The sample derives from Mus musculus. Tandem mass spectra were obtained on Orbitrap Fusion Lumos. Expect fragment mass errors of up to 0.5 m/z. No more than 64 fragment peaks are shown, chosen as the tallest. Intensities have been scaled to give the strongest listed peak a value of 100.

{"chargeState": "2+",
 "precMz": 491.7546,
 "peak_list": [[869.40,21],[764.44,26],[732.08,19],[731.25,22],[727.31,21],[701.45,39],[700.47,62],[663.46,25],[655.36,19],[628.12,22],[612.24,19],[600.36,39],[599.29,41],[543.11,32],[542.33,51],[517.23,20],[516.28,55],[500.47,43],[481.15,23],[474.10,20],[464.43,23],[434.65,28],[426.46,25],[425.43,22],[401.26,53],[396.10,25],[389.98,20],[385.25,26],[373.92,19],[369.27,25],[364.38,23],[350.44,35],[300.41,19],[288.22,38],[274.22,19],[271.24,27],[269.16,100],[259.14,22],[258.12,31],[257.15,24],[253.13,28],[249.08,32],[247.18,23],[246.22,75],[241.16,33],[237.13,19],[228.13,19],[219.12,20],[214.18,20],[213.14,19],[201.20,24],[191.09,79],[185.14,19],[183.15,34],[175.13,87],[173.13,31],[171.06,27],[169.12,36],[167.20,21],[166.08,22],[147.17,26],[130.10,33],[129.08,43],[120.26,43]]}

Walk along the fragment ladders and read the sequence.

At charge 2+, a precursor m/z of 491.7546 gives a neutral mass of 981.495 Da.

From the C-terminus, the y series, with water plus one proton (19.018) as its origin:
y1 175.13: +156.11 = R
y2 288.22: +113.09 = L/I
y3 401.26: +113.04 = L/I
y4 516.28: +115.02 = D
y5 663.46: +147.18 = a mass that would fit F, or M(+15.99)
y6 764.44: +100.98 = T
Gap from the last y ion to MH+: 218.06 = a mass that would fit A + F, or A + M(+15.99), or C + D, or M + S

Combined: [218.06]T[147.18]DLLR. These steps give only the mass of each gap. Read L as L or I.

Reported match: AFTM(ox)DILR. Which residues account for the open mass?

218.06 Da is AF, whose residues add up to 218.106.
147.18 Da is M(ox), whose residues add up to 147.035.
The whole peptide comes to 981.495 Da, against 981.495 measured.

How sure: 99%
Peak assignments:
ion	m/z
immonium F	120.26
y1	175.13
a2	191.09
b2-18	201.20
b2	219.12
y2-17	271.24
y2	288.22
y3	401.26
y4	516.28
y4 13C	517.23
y5	663.46
y6	764.44